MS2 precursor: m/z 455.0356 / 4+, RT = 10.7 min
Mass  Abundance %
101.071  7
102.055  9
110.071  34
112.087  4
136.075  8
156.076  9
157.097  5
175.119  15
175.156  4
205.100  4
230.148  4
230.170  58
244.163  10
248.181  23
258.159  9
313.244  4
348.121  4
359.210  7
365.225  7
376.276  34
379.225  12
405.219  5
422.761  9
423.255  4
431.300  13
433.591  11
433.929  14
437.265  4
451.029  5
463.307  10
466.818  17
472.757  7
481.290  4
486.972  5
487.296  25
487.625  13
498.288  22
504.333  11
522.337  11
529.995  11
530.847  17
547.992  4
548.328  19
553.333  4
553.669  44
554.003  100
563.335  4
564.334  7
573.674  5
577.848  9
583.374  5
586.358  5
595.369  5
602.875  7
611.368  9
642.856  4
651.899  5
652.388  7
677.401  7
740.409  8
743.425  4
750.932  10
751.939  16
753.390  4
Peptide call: (tmt)-ERLEQAK(tmt)QK(tmt)
Confidence in the match: 99%
Lower-ranked matches: nothing close
Modifications: a TMT 6/10/11-plex tag on the N-terminus, a TMT 6/10/11-plex tag on K7 and a TMT 6/10/11-plex tag on K9
Matched intensity: 34%
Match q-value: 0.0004
From protein: Laminin subunit alpha-4 (LAMA4, A0A8V0YSK9)
Protein positions: 732-740
Order not fixed by the main ion series: none
Fragment ions: [(376.276, "y1"), (504.333, "y2"), (431.300, "y3++"), (466.818, "y4++"), (530.847, "y5++"), (595.369, "y6++"), (486.972, "y8+++"), (359.210, "b1"), (258.159, "b2++"), (379.225, "b4++"), (481.290, "b8+++"), (522.337, "y5-NH3++"), (586.358, "y6-H2O++"), (498.288, "b2-NH3"), (611.368, "b3-NH3"), (740.409, "b4-NH3"), (101.071, "imm(Q)"), (102.055, "imm(E)"), (112.087, "imm(R-NH3)"), (230.170, "intact tag")]

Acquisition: The origin of the sample is Gallus gallus. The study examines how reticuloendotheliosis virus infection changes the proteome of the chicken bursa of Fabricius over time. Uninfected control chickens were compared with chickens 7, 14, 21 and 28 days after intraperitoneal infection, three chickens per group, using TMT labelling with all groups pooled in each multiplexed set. Bursa ground in liquid nitrogen, TCA/acetone precipitation, SDS lysis, trypsin digestion, TMT labelling and pooling, high-pH reversed-phase fractionation into 6 fractions; nanoLC (EASY-nLC 1000) Q Exactive Plus DDA. Recorded for this sample: strain: specific-pathogen-free chicken; material: bursa of Fabricius; fraction: 5. Proteins were cut into peptides with trypsin. Instrument: Q Exactive Plus, HCD.